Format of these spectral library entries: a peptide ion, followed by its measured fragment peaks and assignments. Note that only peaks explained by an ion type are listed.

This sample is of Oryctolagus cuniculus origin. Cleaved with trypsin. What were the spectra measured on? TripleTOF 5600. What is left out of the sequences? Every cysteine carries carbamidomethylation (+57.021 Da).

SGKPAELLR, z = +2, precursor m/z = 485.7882
158.093 20 y1-NH3
186.123 47 internal GK
271.172 20 y2-NH3
273.155 28 b3
349.716 24 y6^2+
401.293 51 y3
413.758 24 y7^2+
530.331 60 y4
601.362 109 y5
680.415 16 y6-H2O
681.399 44 y6-NH3
698.419 999 y6
Posterior probability: 0.99

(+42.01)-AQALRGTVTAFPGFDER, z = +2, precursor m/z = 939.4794
112.088 50 immonium R-NH3
120.079 99 immonium F
155.080 59 internal PG
175.116 164 y1
242.114 473 b2
245.074 50 internal DE
258.143 59 internal GTV
285.155 74 a3
287.136 127 y2-NH3
296.123 69 b3-NH3
304.162 999 y2
313.151 360 b3
417.178 217 internal PGFD
419.186 50 y3
426.235 135 b4
497.271 50 b10-H2O^2+
554.344 59 a5
582.333 129 b5
703.306 156 y6-NH3
720.330 212 y6
740.405 50 b7
839.466 59 b8
1130.624 226 a11
1138.536 50 y10
1158.624 285 b11
1239.596 79 y11
1296.634 295 y12
Posterior probability: 0.99